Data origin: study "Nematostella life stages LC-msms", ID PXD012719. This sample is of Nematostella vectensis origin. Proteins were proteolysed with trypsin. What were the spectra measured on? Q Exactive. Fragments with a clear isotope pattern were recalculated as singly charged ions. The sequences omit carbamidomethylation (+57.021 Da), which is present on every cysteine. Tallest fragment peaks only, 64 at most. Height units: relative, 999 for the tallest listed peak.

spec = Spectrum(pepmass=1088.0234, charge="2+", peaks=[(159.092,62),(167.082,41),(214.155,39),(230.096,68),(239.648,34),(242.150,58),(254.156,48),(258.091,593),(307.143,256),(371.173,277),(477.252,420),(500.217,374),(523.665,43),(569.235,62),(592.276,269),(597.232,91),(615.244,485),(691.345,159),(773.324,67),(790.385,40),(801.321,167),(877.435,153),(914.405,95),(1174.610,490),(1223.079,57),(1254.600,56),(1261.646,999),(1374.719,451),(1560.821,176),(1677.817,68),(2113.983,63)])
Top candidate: PCIEDWLSSPLSVVDGICK
P(correct): 0.99
Modified residues: only the fixed ones | Mass error: -3.0 ppm | Intensity explained: 90% | Bond coverage: 12 of 18 | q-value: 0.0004 | Taxon: Nematostella vectensis | Observed mass: 2174.032 Da | Residues whose order the peaks leave open: P1-C2, S9-L11, S12-V13, G16-I17, C18-K19
Labelled peaks:
- immonium W, 159.092
- a2+, 230.096
- b2+, 258.091
- y2+, 307.143
- b3+, 371.173
- y4+, 477.252
- b4+, 500.217
- y5+, 592.276
- b5-H2O+, 597.232
- b5+, 615.244
- y6+, 691.345
- a6+, 773.324
- b6+, 801.321
- y8+, 877.435
- b7+, 914.405
- y11+, 1174.610
- y12+, 1261.646
- y13+, 1374.719
- y14+, 1560.821